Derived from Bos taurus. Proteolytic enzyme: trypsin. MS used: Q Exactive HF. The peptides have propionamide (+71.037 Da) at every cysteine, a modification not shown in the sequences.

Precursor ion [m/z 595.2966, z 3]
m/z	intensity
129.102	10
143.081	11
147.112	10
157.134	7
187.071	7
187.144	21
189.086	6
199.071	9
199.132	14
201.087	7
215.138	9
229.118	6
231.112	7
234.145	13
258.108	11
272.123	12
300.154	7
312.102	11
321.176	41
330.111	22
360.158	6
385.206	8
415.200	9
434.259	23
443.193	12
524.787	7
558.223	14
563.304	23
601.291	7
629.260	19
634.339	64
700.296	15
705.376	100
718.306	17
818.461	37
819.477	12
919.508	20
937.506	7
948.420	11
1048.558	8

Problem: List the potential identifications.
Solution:
1) ESMLDAAFTLAAEISSK - 99%

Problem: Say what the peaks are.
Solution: [(129.102, "y1-H2O+"), (143.081, "internal AA"), (147.112, "y1+"), (187.071, "internal DA"), (187.144, "internal TL-CO"), (189.086, "a2+"), (199.071, "b2-H2O+"), (201.087, "internal AE"), (215.138, "internal TL"), (229.118, "internal LD"), (234.145, "y2+"), (258.108, "internal DAA"), (272.123, "internal AAE"), (300.154, "internal LDA"), (321.176, "y3+"), (330.111, "b3-H2O+"), (360.158, "internal MLD"), (385.206, "internal LAAE"), (434.259, "y4+"), (443.193, "b4-H2O+"), (524.787, "y10-H2O++"), (558.223, "b5-H2O+"), (563.304, "y5+"), (629.260, "b6-H2O+"), (634.339, "y6+"), (700.296, "b7-H2O+"), (705.376, "y7+"), (718.306, "b7+"), (818.461, "y8+"), (919.508, "y9+"), (948.420, "b9-H2O+"), (1048.558, "y10-H2O+")]

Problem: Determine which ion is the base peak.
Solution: The peak at m/z 705.376 is the ion y7+, which here means the last 7 residues (AAEISSK), charge 1+.

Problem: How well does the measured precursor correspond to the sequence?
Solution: The calculated m/z is 595.2976, so the error is -1.7 ppm.